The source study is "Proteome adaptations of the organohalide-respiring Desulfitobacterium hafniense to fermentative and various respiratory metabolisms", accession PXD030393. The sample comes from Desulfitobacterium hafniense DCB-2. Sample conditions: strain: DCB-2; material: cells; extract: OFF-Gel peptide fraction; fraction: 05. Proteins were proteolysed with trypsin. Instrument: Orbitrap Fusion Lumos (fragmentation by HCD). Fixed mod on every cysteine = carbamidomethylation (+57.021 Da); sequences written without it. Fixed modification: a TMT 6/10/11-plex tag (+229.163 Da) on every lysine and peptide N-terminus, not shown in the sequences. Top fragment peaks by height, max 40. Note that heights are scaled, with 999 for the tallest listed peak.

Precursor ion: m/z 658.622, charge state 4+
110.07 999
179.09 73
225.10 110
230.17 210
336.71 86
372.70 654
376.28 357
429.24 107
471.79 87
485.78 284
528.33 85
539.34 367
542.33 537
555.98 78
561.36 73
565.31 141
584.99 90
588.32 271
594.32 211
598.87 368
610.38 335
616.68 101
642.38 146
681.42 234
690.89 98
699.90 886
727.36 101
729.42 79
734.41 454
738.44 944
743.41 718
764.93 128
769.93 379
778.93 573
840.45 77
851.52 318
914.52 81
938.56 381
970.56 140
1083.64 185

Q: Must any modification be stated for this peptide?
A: Nope.

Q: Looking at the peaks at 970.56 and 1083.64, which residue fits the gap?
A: A residue mass of 113.08, that of leucine or isoleucine (L/I), matches the observed gap of 113.08.

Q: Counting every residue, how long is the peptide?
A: The peptide has 20 residues.

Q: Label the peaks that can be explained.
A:
376.28	y1
539.34	y2
610.38	y3
681.42	y4
738.44	y5
851.52	y6
938.56	y7
372.70	b4 2+
429.24	b5 2+
970.56	b6
485.78	b6 2+
1083.64	b7
542.33	b7 2+
598.87	b8 2+
642.38	b9 2+
699.90	b10 2+
743.41	b11 2+
778.93	b12 2+
565.31	b13 3+
594.32	b14 3+
727.36	b4-NH3
840.45	b5-NH3
690.89	b10-H2O 2+
734.41	b11-H2O 2+
769.93	b12-H2O 2+
225.10	HS internal
110.07	imm H
230.17	cleaved tag

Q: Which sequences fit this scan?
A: NREDILLISDSAHSIGAAYK [secure, 99%]

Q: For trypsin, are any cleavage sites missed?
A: The peptide has 1, after R2.

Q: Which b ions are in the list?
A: b4, b5, b6, b7, b8, b9, b10, b11, b12, b13 and b14.

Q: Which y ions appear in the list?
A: y1, y2, y3, y4, y5, y6 and y7.

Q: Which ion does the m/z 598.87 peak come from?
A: Ion: b8 2+. m/z: 598.87. Corresponds to the first 8 residues (NREDILLI), charge 2+.